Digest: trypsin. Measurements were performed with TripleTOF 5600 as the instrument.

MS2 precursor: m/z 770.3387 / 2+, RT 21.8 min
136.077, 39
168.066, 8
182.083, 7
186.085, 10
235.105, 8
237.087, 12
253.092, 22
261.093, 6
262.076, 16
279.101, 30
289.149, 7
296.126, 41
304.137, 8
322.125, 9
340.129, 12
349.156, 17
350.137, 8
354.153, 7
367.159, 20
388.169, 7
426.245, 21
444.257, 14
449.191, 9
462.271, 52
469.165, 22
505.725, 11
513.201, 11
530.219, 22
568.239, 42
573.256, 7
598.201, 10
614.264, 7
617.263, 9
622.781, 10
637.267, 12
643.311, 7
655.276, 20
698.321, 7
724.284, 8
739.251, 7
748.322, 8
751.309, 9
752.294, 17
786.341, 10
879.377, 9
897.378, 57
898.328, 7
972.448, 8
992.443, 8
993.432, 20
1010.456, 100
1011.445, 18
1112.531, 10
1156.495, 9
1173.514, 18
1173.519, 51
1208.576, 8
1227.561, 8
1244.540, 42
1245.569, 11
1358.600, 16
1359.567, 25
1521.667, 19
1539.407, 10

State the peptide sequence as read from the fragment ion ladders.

The 2+ precursor at m/z 770.3387 corresponds to a neutral mass of 1538.663 Da.

y series from the C-terminal end, starting value H2O + H+ (19.018):
y1 182.083: +163.065 = Y
y2 296.126: +114.043 = N
y3 367.159: +71.033 = A
y4 530.219: +163.060 = Y
y5 643.311: +113.092 = L/I
y 972.448: +329.137 = an unassigned stretch
Final y -> MH+: 567.22 = an unassigned stretch

Start at 1.007 (a proton) and follow the b series from the N-terminus:
b2 253.092: +252.085 = a gap that fits D + H (order open)
b3 340.129: +87.037 = S
b4 469.165: +129.036 = E
b5 568.239: +99.074 = V
b6 655.276: +87.037 = S
b8 897.378: +242.102 = a gap that fits N + Q (order open)
b9 1010.456: +113.078 = L/I
b10 1173.519: +163.063 = Y
b11 1244.540: +71.021 = A
b12 1358.600: +114.060 = N
Remainder from the last b ion to MH+ minus water: 163.06 = Y

Result: [252.085]SEVS[242.102]LYANY, incomplete where a mass is shown. Read L as L or I.

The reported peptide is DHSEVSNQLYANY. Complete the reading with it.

252.085 = DH (calculated 252.086)
242.102 = NQ (calculated 242.102)
Calculated mass 1538.664 Da; observed 1538.663 Da.

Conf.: 99%
Peak identities: 136.08 is Y immonium; 182.08 is y1; 253.09 is b2; 279.10 is y2-NH3; 296.13 is y2; 340.13 is b3; 350.14 is y3-NH3; 367.16 is y3; 449.19 is b8^2+; 469.17 is b4; 505.73 is b9^2+; 513.20 is y4-NH3; 530.22 is y4; 568.24 is b5; 614.26 is b11-NH3^2+; 622.78 is b11^2+; 637.27 is b6-H2O; 643.31 is y5; 655.28 is b6; 751.31 is b7-H2O; 752.29 is b7-NH3; 879.38 is b8-H2O; 897.38 is b8; 972.45 is y8; 992.44 is b9-H2O; 993.43 is b9-NH3; 1010.46 is b9; 1156.50 is b10-NH3; 1173.52 is b10; 1244.54 is b11; 1358.60 is b12